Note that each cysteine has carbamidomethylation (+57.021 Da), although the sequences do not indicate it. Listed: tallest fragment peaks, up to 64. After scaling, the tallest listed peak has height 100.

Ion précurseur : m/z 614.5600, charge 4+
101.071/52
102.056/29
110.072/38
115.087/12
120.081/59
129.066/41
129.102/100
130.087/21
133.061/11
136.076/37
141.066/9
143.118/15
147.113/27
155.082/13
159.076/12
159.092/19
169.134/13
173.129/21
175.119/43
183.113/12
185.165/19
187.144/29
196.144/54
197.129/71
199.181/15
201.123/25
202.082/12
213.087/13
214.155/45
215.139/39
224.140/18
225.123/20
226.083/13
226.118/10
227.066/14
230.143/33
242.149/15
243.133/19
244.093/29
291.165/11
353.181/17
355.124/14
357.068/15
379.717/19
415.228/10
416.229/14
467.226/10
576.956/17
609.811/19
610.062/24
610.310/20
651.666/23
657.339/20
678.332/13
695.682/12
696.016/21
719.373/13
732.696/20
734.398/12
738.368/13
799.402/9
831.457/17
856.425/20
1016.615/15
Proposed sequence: QIQDQLN[+0.9840]ELEERAEALDRQR [low] or QIQDQ[+0.9840]LNELEERAEALDRQR [very low]
The fragments leave the site open.
Source protein: RNA polymerase-associated protein RTF1 homolog (RTF1, Q92541) | Location: 534-553 | Species: Homo sapiens | Neutral mass: 2454.211 Da
Ion assignments (top candidate): {"101.071": "a1", "214.155": "a2", "175.119": "y1", "230.143": "y3^2", "102.056": "immonium E", "610.062": "precursor-H2O^4", "696.016": "y17^3", "856.425": "y14-H2O^2", "610.310": "precursor-NH3^4", "225.123": "b2-NH3", "379.717": "y6^2", "224.140": "b2-H2O", "353.181": "b3-NH3", "242.149": "b2", "678.332": "y11-NH3^2", "734.398": "y12-H2O^2", "467.226": "b4-H2O", "415.228": "y10^3", "799.402": "y13-NH3^2"}

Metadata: In terms of species, the sample is from Homo sapiens. Recorded for this sample: material: peripheral blood mononuclear cells; treatment: inflammatory stimulation; extract: nuclear proteins; method: Q Exactive LC-MS/MS. The proteins had been digested by trypsin. Spectra were acquired by HCD fragmentation.